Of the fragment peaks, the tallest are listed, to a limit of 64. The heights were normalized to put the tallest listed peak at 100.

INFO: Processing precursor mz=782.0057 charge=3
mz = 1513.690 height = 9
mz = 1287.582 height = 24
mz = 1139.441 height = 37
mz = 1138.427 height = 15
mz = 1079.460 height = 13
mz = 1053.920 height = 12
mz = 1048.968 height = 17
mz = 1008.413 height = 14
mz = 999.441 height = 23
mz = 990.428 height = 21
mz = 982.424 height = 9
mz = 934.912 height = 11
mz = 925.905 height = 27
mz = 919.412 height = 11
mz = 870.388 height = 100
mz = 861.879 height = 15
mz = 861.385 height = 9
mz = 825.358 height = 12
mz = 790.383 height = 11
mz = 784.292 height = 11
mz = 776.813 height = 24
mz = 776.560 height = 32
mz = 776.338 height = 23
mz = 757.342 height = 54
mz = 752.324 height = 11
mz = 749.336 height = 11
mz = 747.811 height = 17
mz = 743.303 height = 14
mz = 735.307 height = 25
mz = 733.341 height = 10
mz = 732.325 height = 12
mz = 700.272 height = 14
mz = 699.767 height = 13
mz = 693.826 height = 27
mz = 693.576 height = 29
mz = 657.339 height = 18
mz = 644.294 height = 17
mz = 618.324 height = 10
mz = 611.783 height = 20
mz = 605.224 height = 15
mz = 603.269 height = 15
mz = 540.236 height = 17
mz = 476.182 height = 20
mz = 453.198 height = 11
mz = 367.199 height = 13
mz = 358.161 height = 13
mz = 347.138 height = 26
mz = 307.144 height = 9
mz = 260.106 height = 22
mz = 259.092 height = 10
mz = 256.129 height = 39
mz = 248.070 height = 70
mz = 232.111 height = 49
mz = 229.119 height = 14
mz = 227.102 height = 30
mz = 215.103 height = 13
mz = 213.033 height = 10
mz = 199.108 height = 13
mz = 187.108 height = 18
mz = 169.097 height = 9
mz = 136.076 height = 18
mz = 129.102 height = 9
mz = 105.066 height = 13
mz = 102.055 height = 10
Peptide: SC[+57.0215]VEEPEPEPEAAEGDGDKKGN
Est. probability: 0.90
PTMs: carbamidomethylation on C2 | Calculated mass: 2342.9809 Da | Matched intensity: 52% | Backbone bonds with an ion: 9 of 21 | Protein match: Hepatoma-derived growth factor (HDGF, P51858) | Residues: 107-128 | Observed mass: 2342.995 Da
Annotated peaks:
102.06: imm(E)
199.11: EP-CO internal
227.10: EP internal
229.12: VE internal
232.11: C[+57.0215]V-CO internal
248.07: b2+
259.09: EE internal
260.11: C[+57.0215]V internal
347.14: b3+
358.16: VEE internal
453.20: EPEP internal
476.18: b4+
605.22: b5+
618.32: y6+
644.29: y13++
733.34: y7+
757.34: y15++
861.39: y17-H2O++
861.88: y17-NH3++
870.39: y17++
919.41: y9+
925.91: y18-H2O++
934.91: y18++
990.43: y19-H2O++
999.44: y19++
1048.97: y20++
1287.58: y13+
1513.69: y15+

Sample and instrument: Sample origin: Homo sapiens. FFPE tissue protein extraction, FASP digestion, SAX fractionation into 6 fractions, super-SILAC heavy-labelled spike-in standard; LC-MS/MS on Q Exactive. The sample: material: prostate tissue, FFPE radical prostatectomy; extract: whole cell protein extract, FASP digest; method: super-SILAC spike-in, SAX fractionation, Q Exactive. Fragmentation method: HCD.